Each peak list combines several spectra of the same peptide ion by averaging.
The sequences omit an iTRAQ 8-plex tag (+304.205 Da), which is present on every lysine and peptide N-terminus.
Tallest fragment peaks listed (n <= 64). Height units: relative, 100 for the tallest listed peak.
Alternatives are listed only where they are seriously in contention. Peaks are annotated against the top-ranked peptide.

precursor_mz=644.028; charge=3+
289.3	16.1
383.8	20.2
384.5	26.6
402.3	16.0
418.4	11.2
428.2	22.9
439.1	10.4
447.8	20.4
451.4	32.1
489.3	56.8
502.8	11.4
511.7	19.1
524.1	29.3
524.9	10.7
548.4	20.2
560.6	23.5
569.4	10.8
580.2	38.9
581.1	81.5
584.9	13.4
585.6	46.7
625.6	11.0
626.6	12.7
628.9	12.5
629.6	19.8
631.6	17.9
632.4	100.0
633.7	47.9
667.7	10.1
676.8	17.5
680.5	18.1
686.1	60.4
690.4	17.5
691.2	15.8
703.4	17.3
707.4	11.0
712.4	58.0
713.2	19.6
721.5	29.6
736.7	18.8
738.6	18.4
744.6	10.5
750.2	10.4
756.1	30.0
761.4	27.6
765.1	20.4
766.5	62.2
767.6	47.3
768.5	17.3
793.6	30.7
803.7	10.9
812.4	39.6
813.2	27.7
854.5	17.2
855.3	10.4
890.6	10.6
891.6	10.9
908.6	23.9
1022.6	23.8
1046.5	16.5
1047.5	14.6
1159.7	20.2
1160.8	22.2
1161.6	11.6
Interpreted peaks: 289.3 y2 +NR; 402.3 y3 +L; 489.3 y4 +S; 761.4 y7 +NSA; 908.6 y8 +F; 569.4 y10^2+ +TQ; 418.4 b1 +I; 680.5 b3 +YV; 793.6 b4 +L; 1022.6 b6 +TQ; 585.6 b7^2+ +F; 686.1 b9^2+ +NS; 721.5 b10^2+ +A; 765.1 b11^2+ +S; 712.4 b10-H2O^2+; 756.1 b11-H2O^2+
Proposed sequence: IYVLTQFNSASLNR (99%)
PTMs: only the fixed ones; Formula: C80[13C]7H140N23[15N]O25; Theoretical neutral mass: 1929.0627 Da; From protein: Glucose-1-phosphate adenylyltransferase small subunit, chloroplastic (APS1, P55228); Protein positions: 139-152; Residues whose order the peaks leave open: Y2-V3, T5-Q6, N8-S9, N13-R14

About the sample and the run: Source organism: Arabidopsis thaliana. Peptides were fragmented with CID. Expect fragment mass errors of up to 0.5 m/z.